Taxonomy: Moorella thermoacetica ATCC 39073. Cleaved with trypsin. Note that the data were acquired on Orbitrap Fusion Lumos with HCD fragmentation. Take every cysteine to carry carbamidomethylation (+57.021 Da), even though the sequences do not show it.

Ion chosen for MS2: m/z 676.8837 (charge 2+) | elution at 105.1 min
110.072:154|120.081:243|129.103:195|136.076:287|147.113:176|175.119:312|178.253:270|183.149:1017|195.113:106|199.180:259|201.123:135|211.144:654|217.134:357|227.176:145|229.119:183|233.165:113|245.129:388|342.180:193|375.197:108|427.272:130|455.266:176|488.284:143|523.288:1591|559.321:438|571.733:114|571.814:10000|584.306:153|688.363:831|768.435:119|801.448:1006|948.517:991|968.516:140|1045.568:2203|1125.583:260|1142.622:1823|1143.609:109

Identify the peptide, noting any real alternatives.
PLPPFIEALAER
Estimated confidence: almost certain

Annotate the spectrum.
| m/z | ion |
|---|---|
| 120.081 | imm(F) |
| 175.119 | y1 |
| 183.149 | a2 |
| 195.113 | internal PP |
| 211.144 | b2 |
| 217.134 | internal PF-CO |
| 245.129 | internal PF |
| 342.180 | internal PPF |
| 375.197 | y3 |
| 455.266 | internal LPPF |
| 488.284 | y4 |
| 523.288 | y9++ |
| 559.321 | y5 |
| 571.814 | y10++ |
| 584.306 | internal PPFIE |
| 688.363 | y6 |
| 801.448 | y7 |
| 948.517 | y8 |
| 1045.568 | y9 |
| 1142.622 | y10 |